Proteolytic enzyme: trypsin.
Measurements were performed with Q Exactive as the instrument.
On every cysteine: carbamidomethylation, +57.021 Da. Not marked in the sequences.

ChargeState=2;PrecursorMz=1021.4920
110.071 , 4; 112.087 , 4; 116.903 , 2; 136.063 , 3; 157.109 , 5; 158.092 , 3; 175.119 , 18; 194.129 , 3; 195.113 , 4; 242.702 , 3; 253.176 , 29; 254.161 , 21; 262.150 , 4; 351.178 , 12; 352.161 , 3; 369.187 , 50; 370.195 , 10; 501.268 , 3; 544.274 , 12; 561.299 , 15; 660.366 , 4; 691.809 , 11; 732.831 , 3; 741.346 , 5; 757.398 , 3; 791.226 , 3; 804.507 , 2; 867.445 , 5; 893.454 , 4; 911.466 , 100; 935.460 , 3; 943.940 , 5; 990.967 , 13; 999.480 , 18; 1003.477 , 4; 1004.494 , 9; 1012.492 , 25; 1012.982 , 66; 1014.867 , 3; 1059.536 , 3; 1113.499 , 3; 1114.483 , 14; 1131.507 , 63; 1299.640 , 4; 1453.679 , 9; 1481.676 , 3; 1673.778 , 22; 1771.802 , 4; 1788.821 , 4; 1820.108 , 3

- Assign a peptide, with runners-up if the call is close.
  RPDCTLATTDHNVPTTSR
Certainty: secure, 99%
Close rivals: n/a

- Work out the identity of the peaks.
  y(8)	911.466
parent-NH3^2+	1012.982
b(10)	1131.507
b(3)	369.187
parent-H2O^2+	1012.492
y(15)	1673.778
b(2)	254.161
y(1)	175.119
y(5)	561.299
b(10)-NH3	1114.483
y(5)-NH3	544.274
b(3)-H2O	351.178
b(12)^2+	691.809
a(13)	1453.679
b(13)^2+	741.346
y(1)-H2O	157.109
imm(R-NH3)	112.087
y(2)	262.150
y(16)-NH3	1771.802
y(16)	1788.821
y(8)-H2O	893.454
y(12)	1299.640
y(6)	660.366
imm(H)	110.071
y(1)-NH3	158.092
b(13)	1481.676
b(10)-H2O	1113.499
b(13)-NH3^2+	732.831
b(3)-NH3	352.161

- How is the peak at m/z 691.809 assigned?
  That peak, m/z 691.809, is b(12)^2+: the first 12 residues (RPDCTLATTDHN), charge 2+.

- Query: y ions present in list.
  y1, y2, y5, y6, y8, y12, y15 and y16.

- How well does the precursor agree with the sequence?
  Calculated m/z 1021.4896 implies an error of +2.3 ppm.

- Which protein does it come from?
  3-isopropylmalate dehydratase (leu-2, Q7RZ87), residues 59 to 76.